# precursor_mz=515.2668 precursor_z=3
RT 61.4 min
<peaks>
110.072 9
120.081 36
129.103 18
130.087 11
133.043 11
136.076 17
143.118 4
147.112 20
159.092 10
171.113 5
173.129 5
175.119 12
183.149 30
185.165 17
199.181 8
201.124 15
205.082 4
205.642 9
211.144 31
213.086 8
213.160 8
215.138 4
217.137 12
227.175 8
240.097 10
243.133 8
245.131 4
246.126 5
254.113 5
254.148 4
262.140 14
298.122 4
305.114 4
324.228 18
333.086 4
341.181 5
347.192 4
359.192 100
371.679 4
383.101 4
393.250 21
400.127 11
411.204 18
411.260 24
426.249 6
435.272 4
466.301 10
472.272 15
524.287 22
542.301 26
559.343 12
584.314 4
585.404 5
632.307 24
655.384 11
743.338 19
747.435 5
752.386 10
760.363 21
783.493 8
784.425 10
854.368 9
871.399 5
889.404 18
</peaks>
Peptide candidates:
#1 PIISMLEQC(+57.02)LPDK, 0.99
Chemical formula: C67H114N16O21S2
Error: -0.0 ppm
Explained intensity: 67%
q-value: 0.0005
Source protein: Uncharacterized protein (PSYICH_LOCUS2959, A0A9P0G473)
Order taken from the database: P1-I2
Assigned peaks: 147.112 = y1 | 262.140 = y2 | 359.192 = y3 | 472.272 = y4 | 632.307 = y5 | 760.363 = y6 | 889.404 = y7 | 211.144 = b2 | 324.228 = b3 | 411.260 = b4 | 542.301 = b5 | 655.384 = b6 | 784.425 = b7 | 129.103 = y1-H2O | 130.087 = y1-NH3 | 341.181 = y3-H2O | 743.338 = y6-NH3 | 371.679 = y6-H2O++ | 871.399 = y7-H2O | 393.250 = b4-H2O | 524.287 = b5-H2O | 183.149 = a2 | 173.129 = int(IS-CO) | 199.181 = int(II-CO) | 201.124 = int(IS) | 213.086 = int(PD) | 215.138 = int(LE-CO) | 217.137 = int(ML-CO) | 227.175 = int(II) | 243.133 = int(LE) | 245.131 = int(ML) | 133.043 = imm C(cam)

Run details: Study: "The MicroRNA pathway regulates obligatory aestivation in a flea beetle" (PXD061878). Source species: Psylliodes chrysocephalus. Sample conditions: material: whole body, adult females (pool of 4). Protein digestion was performed with trypsin. Fragmentation was carried out by HCD, with Q Exactive as the instrument.